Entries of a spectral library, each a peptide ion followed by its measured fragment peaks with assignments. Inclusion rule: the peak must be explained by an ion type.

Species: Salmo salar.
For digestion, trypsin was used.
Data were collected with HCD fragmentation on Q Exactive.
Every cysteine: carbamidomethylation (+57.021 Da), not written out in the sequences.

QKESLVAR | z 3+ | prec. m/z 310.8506
[101.071,8] = a1 | [102.055,4] = imm. E | [112.087,5] = imm. R-NH3 | [143.118,4] = int(VA-CO) | [157.109,4] = y1-H2O
[158.093,18] = y1-NH3 | [171.113,9] = int(VA) | [173.116,8] = y3 2+ | [175.119,83] = y1 | [217.083,4] = int(ES)
[228.116,6] = b4-H2O 2+ | [229.130,19] = y2-NH3 | [239.150,9] = b2-H2O | [240.134,23] = b2-NH3 | [246.156,100] = y2
[328.198,5] = y3-NH3 | [345.225,89] = y3 | [369.177,6] = b3-NH3 | [455.224,5] = b4-H2O | [456.209,12] = b4-NH3
[458.310,7] = y4 | [473.236,4] = b4 | [545.340,12] = y5 | [568.307,6] = b5-H2O | [674.381,7] = y6
How sure: 0.99

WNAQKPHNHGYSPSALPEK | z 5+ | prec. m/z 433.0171
[110.071,5] = imm. H | [129.102,30] = y1-H2O | [130.086,17] = y1-NH3 | [136.076,12] = imm. Y | [147.113,36] = y1
[159.092,39] = imm. W | [187.108,54] = y3 2+ | [199.108,30] = int(PE-CO) | [227.103,36] = int(PE) | [243.651,6] = y4 2+
[258.144,23] = y2-H2O | [276.154,14] = y2 | [284.103,11] = b2-NH3 | [301.128,5] = b2 | [373.208,100] = y3
[445.212,5] = b11 3+ | [474.221,9] = b12 3+ | [486.291,5] = y4 | [585.776,5] = b10 2+ | [658.799,5] = b11-NH3 2+
[667.308,7] = b11 2+ | [701.822,22] = b12-H2O 2+ | [710.830,16] = b12 2+ | [793.862,23] = b14-H2O 2+ | [862.431,5] = b7
How sure: 0.99

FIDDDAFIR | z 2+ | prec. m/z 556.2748
[120.081,100] = imm. F | [158.094,1] = y1-NH3 | [175.119,14] = y1 | [191.118,1] = int(AF-CO) | [201.123,7] = int(ID-CO)
[219.114,1] = int(AF) | [229.118,2] = int(ID) | [231.062,1] = int(DD) | [233.165,70] = a2 | [261.160,7] = b2
[271.176,3] = y2-NH3 | [288.204,2] = y2 | [346.089,4] = int(DDD) | [417.124,4] = int(DDDA) | [418.245,2] = y3-NH3
[435.272,2] = y3 | [506.309,23] = y4 | [621.335,14] = y5 | [736.362,11] = y6 | [833.374,1] = y7-H2O
[834.360,2] = y7-NH3 | [851.389,52] = y7 | [964.467,7] = y8
How sure: 0.99

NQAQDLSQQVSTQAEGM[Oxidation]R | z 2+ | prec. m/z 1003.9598
[175.118,12] = y1 | [200.103,12] = int(QA) | [226.082,38] = b2-NH3 | [243.109,100] = b2 | [244.092,11] = int(QD)
[296.134,6] = b3-H2O | [297.121,10] = b3-NH3 | [314.145,51] = b3 | [315.130,14] = int(AQD) | [315.178,15] = y3-CH4SO
[379.175,26] = y3 | [444.217,11] = y4-CH4SO | [508.213,11] = y4 | [515.253,19] = y5-CH4SO | [540.208,7] = b5-NH3
[557.230,12] = b5 | [579.254,21] = y5 | [653.291,9] = b6-NH3 | [707.318,11] = y6 | [744.359,13] = y7-CH4SO
[808.358,14] = y7 | [831.396,35] = y8-CH4SO | [895.395,49] = y8 | [994.460,23] = y9 | [1186.579,10] = y11-CH4SO
[1273.601,16] = y12-CH4SO | [1337.598,12] = y12
How sure: 0.99